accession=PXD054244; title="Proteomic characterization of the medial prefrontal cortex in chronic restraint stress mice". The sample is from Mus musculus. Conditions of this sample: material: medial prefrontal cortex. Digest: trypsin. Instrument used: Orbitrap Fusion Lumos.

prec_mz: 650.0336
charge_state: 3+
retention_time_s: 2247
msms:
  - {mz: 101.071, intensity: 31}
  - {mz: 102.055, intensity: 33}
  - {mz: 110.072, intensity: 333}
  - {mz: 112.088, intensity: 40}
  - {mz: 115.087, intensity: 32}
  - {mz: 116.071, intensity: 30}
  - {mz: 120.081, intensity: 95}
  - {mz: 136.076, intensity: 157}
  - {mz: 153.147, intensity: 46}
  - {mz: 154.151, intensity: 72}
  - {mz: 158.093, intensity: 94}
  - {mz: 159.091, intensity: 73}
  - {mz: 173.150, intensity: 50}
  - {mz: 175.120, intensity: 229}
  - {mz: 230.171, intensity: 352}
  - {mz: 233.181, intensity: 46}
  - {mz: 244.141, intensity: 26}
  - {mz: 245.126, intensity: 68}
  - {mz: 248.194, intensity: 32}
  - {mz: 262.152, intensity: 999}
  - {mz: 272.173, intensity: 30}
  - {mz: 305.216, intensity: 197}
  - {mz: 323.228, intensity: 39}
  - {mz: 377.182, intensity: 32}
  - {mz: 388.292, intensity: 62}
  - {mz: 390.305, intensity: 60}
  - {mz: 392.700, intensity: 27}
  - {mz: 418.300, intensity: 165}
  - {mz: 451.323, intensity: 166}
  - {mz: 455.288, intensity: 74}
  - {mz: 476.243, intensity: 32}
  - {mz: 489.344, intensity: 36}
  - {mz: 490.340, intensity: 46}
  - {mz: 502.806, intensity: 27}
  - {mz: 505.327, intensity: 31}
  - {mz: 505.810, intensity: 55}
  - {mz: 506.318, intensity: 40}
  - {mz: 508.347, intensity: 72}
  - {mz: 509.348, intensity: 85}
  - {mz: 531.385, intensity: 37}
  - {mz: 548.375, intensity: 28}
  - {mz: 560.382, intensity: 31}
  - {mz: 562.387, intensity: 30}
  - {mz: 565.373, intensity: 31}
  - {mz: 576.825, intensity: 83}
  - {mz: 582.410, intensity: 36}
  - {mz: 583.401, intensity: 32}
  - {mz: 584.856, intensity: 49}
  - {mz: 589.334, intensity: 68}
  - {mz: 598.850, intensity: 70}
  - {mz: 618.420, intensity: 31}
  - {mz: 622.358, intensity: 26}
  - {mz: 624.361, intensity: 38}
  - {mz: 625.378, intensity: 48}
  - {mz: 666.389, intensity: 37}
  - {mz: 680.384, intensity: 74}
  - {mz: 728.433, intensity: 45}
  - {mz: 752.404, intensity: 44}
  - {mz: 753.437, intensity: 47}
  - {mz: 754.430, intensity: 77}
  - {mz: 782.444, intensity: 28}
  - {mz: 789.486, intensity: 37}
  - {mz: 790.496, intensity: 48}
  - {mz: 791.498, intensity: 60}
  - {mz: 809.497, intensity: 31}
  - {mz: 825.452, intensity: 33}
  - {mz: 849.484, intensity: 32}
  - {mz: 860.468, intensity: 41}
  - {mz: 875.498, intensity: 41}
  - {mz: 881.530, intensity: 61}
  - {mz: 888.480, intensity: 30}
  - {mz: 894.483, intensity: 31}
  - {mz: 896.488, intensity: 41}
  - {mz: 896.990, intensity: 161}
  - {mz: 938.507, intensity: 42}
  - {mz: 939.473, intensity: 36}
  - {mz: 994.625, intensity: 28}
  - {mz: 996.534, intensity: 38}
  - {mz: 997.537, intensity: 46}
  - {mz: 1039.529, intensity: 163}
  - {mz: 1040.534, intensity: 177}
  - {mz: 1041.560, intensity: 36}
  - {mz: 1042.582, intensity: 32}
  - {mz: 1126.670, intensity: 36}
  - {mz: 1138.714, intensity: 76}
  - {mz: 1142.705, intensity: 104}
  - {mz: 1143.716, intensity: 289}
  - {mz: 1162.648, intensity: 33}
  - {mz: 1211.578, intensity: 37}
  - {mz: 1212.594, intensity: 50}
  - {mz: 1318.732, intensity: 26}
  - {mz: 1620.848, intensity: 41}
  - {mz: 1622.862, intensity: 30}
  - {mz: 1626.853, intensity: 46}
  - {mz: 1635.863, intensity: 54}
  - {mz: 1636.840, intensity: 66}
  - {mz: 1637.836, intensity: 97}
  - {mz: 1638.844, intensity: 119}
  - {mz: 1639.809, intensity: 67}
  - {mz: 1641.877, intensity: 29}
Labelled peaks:
175.120: y1
262.152: y2
377.182: y3
476.243: y4
589.334: y5
752.404: y6
1039.529: y8
1211.578: y10
455.288: b3++
505.810: b4++
598.850: b5++
680.384: b6++
158.093: y1-NH3
244.141: y2-H2O
245.126: y2-NH3
112.088: immonium R-NH3
136.076: immonium Y
159.091: immonium W
305.216: tag ion
1040.534: y8 13C
Peptide: (+304.21)-K(+304.21)GDTWYLVDSR [0.99]
Molecular formula: C76[13C]14H140N18[15N]4O25 | Monoisotopic mass: 1947.0711 Da | Share of listed intensity explained: 36% | Bond coverage: 9 of 10 | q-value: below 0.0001 | From protein: Ubiquitin carboxyl-terminal hydrolase 15 (Usp15, Q8R5H1) | Position in protein: 26-36 | Taxon: Mus musculus | Neutral mass: 1947.079 Da | Stretches of unproven order: G2-D3